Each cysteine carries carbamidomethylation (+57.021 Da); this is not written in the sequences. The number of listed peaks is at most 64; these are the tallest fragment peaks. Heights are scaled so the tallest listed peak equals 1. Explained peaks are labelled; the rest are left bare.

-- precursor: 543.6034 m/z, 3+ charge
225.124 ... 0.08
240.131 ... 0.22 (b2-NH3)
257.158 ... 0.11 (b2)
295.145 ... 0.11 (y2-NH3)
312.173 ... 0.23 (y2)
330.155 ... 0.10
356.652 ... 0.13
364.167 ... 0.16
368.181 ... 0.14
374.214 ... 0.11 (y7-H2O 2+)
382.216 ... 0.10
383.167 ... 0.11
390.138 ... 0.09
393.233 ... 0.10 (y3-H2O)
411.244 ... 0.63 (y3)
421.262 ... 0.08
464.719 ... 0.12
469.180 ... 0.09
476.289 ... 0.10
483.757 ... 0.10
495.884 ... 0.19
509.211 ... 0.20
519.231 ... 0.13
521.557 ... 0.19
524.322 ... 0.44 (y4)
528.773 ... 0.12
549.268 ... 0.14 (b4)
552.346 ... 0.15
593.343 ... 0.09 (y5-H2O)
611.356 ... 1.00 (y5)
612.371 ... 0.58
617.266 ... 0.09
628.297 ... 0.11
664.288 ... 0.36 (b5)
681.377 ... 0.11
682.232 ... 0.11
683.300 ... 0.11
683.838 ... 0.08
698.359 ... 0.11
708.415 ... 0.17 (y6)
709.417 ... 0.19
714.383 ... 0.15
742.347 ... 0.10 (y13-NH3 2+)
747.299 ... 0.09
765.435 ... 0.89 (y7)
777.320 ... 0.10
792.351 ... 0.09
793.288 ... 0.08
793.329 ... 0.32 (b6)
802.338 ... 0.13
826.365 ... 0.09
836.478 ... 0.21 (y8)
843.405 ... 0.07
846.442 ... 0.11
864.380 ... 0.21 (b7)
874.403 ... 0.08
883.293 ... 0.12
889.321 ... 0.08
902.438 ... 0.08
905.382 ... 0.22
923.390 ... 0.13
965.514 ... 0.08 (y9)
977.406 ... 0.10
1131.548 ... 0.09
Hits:
1. KQEYDEAGPSIVHR, probability 99%
Modifications: none; Elemental formula: C70H109N21O24; Calculated mass: 1627.7954 Da; Error: -4.3 ppm; Matched intensity: 49%; Cleavages seen: 10 of 13; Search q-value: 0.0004; Order not shown by the fragments: K1-Q2, E3-Y4, H13-R14

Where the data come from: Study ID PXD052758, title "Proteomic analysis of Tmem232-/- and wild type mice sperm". The sample comes from Mus musculus. Digestion protease: trypsin. Instrument of acquisition: timsTOF Pro. Processing: isotope clusters collapsed and converted to charge 1; other peaks left as measured.